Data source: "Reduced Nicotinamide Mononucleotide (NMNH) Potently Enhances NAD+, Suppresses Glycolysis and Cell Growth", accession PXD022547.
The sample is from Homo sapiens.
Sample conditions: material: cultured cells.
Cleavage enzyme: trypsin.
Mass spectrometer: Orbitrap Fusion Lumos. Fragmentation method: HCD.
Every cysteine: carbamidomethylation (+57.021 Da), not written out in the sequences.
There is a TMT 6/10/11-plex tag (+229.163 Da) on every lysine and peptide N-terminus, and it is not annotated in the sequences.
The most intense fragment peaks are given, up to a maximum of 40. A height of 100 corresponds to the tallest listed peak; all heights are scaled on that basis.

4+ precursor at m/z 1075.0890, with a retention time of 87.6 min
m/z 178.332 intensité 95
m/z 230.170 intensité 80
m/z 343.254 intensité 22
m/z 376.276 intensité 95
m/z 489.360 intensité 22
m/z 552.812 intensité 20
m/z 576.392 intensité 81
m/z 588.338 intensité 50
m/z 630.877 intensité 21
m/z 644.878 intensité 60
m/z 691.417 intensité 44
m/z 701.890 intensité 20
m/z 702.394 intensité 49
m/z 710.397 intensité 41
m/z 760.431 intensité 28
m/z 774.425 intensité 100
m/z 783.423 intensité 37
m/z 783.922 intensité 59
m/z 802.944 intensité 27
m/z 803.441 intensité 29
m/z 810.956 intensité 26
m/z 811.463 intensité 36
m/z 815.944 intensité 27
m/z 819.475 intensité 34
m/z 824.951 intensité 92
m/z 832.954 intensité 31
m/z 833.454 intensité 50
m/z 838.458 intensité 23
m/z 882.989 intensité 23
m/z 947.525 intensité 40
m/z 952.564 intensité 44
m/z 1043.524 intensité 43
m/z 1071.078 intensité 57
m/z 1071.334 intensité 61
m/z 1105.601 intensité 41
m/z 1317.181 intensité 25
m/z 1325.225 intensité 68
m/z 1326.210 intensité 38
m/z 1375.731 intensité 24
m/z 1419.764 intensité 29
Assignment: LVTREEFAIMQTPAGELYDKSIIQSAQQDSIK
Estimated probability: 0.90
Alternative assignments: none found
Theoretical neutral mass: 4296.3284 Da | Precursor error: -0.4 ppm | Explained intensity: 55% | Cleavages seen: 15 of 31 | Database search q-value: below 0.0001 | Measured neutral mass: 4296.327 Da | Residues whose order the peaks leave open: V2-F7, P13-D19, K20-Q24, S25-A26
Identified fragments: 774.425 -> b11^2, 376.276 -> y1, 824.951 -> b12^2, 576.392 -> y3, 230.170 -> intact tag, 1325.225 -> y20^2, 644.878 -> b9^2, 588.338 -> b8^2, 691.417 -> y4, 952.564 -> y13^2, 1105.601 -> y8, 710.397 -> b10^2, 947.525 -> y6, 819.475 -> y5, 815.944 -> b12-H2O^2, 489.360 -> y2, 343.254 -> b1, 701.890 -> b10-NH3^2, 552.812 -> b7^2